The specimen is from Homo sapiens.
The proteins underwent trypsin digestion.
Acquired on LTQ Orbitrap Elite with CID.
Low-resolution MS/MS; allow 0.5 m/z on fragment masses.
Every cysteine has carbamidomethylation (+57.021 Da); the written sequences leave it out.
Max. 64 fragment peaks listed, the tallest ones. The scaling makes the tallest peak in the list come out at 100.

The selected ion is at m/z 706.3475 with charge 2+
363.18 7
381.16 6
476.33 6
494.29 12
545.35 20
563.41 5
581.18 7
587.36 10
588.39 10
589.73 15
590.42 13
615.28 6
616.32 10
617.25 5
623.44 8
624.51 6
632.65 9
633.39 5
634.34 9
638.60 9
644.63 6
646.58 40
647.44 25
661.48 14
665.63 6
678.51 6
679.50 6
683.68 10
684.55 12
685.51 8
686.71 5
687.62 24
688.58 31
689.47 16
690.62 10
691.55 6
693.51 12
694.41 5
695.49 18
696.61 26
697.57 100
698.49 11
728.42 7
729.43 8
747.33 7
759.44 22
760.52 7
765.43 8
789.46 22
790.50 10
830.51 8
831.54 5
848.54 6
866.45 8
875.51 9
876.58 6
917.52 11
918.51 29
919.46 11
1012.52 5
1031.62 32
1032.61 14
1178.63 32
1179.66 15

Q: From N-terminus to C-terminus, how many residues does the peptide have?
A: A total of 11 residues.

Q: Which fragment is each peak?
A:
m/z 381.16: y3 +M(+15.99)NT
m/z 494.29: y4 +L
m/z 623.44: y5 +E
m/z 661.48: b5
m/z 789.46: b6 +Q
m/z 918.51: b7 +E
m/z 1031.62: b8 +L
m/z 1178.63: b9 +M(+15.99)
m/z 363.18: y3-H2O
m/z 476.33: y4-H2O
m/z 1012.52: y8-NH3
m/z 633.39: a5
m/z 697.57: p-H2O^2
m/z 790.50: b6 iso1
m/z 919.46: b7 iso1
m/z 1032.61: b8 iso1
m/z 1179.66: b9 iso1

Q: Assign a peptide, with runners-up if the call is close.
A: LLRDYQELM(+15.99)NT
ID confidence: 0.99

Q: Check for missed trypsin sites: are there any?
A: 1, after R3.

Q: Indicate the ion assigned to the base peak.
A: m/z 697.57: p-H2O^2, the whole peptide after loss of water.

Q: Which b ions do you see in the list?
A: b5, b6, b7, b8 and b9.